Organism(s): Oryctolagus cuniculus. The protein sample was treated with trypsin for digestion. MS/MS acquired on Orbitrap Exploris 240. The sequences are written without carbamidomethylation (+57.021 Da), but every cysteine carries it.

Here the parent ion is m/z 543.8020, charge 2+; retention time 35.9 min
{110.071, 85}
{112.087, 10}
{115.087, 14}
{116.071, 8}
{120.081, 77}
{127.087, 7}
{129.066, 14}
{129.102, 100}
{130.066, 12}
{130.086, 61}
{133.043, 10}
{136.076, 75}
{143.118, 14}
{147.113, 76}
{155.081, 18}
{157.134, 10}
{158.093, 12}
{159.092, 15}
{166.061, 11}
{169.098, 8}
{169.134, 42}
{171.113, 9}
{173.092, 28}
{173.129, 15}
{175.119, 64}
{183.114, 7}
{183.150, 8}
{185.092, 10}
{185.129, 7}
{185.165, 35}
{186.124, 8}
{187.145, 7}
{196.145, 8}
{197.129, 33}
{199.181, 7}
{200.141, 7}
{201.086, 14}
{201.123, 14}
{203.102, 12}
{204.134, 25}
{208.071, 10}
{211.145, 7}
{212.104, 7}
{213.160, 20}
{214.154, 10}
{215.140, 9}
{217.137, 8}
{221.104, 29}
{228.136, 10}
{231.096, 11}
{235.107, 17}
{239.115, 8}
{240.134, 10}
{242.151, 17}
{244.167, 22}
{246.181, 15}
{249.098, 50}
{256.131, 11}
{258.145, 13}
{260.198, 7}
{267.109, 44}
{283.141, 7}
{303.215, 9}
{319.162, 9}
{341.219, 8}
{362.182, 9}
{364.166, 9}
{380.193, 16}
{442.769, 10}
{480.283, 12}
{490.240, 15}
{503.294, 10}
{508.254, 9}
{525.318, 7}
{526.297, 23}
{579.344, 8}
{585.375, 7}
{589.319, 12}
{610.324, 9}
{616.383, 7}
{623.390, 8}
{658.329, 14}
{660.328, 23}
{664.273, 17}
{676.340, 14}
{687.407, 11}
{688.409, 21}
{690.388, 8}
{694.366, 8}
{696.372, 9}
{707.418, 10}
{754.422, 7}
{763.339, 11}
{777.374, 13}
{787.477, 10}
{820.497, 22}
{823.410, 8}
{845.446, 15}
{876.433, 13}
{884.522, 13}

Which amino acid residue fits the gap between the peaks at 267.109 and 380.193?
Observed 113.084, residue mass 113.084, matched to leucine or isoleucine (L/I).

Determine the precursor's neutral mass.
1085.589 Da = 2 × (m/z − 1.00728).

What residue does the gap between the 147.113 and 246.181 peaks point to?
Gap of 99.068 observed, consistent with residue mass 99.068 for valine (V).

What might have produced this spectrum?
EHLQVSFVK 99%

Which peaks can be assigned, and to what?
- 110.071: imm(H)
- 120.081: imm(F)
- 129.102: y1-H2O
- 130.086: y1-NH3
- 147.113: y1
- 239.115: a2
- 246.181: y2
- 249.098: b2-H2O
- 267.109: b2
- 341.219: int(LQV)
- 362.182: b3-H2O
- 380.193: b3
- 480.283: y4
- 490.240: b4-H2O
- 508.254: b4
- 579.344: y5
- 676.340: b6-H2O
- 690.388: y6-NH3
- 820.497: y7
- 823.410: b7-H2O

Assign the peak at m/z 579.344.
The peak at m/z 579.344 is y5: the last 5 residues (VSFVK), charge 1+.

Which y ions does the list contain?
y1, y2, y4, y5 and y7.

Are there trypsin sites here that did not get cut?
Zero missed sites.

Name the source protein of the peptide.
Glutaredoxin 3 (GLRX3, A0A5F9D9R3), residues 31 to 39.